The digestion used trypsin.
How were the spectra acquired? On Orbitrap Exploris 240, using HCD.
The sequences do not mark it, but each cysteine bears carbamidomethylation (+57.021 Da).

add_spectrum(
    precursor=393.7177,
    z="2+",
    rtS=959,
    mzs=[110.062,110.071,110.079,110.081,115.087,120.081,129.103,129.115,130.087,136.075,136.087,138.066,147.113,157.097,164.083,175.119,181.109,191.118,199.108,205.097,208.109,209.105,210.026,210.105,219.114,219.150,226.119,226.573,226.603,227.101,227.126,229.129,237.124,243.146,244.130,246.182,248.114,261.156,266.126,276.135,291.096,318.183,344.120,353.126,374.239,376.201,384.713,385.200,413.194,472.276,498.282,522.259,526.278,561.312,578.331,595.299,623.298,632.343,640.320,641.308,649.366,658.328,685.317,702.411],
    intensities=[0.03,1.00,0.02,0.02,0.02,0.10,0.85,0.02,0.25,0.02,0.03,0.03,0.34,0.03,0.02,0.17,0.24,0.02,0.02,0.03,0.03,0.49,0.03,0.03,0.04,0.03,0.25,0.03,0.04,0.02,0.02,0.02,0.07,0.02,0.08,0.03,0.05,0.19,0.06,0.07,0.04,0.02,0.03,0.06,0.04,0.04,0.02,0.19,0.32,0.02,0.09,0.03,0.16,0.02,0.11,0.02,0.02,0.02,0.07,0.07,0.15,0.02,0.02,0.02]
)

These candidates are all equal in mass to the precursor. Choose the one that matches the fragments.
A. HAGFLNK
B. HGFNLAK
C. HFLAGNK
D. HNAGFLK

A; HAGFLNK.

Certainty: 99%
Peaks accounted for:
147.11,y1
261.16,y2
374.24,y3
578.33,y5
649.37,y6
209.11,b2
266.13,b3
413.19,b4
526.28,b5
640.32,b6
129.10,y1-H2O
130.09,y1-NH3
243.15,y2-H2O
244.13,y2-NH3
632.34,y6-NH3
248.11,b3-H2O
623.30,b6-NH3
181.11,a2
498.28,a5
384.71,prec-H2O(2+)
385.20,prec-NH3(2+)
205.10,internal GF
276.14,internal AGF
318.18,internal GFL
110.07,immonium H
120.08,immonium F